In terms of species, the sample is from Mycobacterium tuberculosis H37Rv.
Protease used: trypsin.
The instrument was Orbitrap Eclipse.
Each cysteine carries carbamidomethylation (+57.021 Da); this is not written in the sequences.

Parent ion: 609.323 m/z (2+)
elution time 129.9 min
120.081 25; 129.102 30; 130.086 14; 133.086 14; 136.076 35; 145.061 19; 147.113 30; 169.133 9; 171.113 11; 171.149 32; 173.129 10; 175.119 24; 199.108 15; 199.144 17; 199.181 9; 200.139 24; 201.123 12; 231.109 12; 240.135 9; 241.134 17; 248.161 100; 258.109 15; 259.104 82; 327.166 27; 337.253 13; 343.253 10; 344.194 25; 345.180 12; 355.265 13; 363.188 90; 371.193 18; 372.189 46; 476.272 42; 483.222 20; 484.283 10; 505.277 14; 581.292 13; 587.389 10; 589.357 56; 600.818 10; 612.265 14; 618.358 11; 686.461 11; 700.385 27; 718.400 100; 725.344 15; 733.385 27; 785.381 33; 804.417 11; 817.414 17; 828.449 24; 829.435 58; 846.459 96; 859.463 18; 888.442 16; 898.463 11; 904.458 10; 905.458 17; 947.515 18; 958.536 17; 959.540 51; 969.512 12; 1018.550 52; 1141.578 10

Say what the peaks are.
| m/z | ion |
|---|---|
| 147.113 | y1 |
| 248.161 | y2 |
| 363.188 | y3 |
| 476.272 | y4 |
| 589.357 | y5 |
| 718.400 | y6 |
| 846.459 | y7 |
| 959.540 | y8 |
| 145.061 | b2 |
| 259.104 | b3 |
| 372.189 | b4 |
| 129.102 | y1-H2O |
| 130.086 | y1-NH3 |
| 345.180 | y3-H2O |
| 700.385 | y6-H2O |
| 828.449 | y7-H2O |
| 829.435 | y7-NH3 |
| 483.222 | b5-NH3 |
| 612.265 | b6-NH3 |
| 725.344 | b7-NH3 |
| 231.109 | a3 |
| 344.194 | a4 |
| 258.109 | internal QE |
| 371.193 | internal LQE |

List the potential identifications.
SGNLQELIDTK (very high, 99%)

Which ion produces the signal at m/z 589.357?
What appears at m/z 589.357 is y5, namely the last 5 residues (LIDTK), charge 1+.

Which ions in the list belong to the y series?
y1, y2, y3, y4, y5, y6, y7 and y8.